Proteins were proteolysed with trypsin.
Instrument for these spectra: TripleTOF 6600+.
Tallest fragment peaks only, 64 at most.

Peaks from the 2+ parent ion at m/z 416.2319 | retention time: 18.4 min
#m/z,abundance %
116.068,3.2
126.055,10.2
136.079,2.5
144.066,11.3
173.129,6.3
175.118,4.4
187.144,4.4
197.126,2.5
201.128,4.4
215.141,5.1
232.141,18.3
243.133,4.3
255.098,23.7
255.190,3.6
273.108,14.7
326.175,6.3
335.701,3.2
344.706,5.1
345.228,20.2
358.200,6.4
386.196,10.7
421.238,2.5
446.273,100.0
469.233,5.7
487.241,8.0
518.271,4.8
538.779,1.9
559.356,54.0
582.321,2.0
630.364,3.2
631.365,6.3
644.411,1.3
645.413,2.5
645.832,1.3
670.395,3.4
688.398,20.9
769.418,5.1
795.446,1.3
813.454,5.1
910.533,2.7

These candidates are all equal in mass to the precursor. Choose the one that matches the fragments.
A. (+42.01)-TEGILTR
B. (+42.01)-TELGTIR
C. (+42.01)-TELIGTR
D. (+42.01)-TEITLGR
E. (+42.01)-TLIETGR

The peptide is (+42.01)-TEITLGR (D). Count of matched b and y ions: 6 for A, 8 for B, 8 for C, 11 for D and 5 for E.

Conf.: 99%
Annotated peaks:
| m/z | ion |
|---|---|
| 175.118 | y(1) |
| 232.141 | y(2) |
| 345.228 | y(3) |
| 446.273 | y(4) |
| 559.356 | y(5) |
| 688.398 | y(6) |
| 344.706 | y(6)^2+ |
| 144.066 | b(1) |
| 273.108 | b(2) |
| 386.196 | b(3) |
| 487.241 | b(4) |
| 670.395 | y(6)-H2O |
| 335.701 | y(6)-H2O^2+ |
| 255.098 | b(2)-H2O |
| 469.233 | b(4)-H2O |
| 582.321 | b(5)-H2O |
| 116.068 | a(1) |
| 358.200 | a(3) |
| 187.144 | int. IT-CO |
| 215.141 | int. IT |
| 243.133 | int. EI |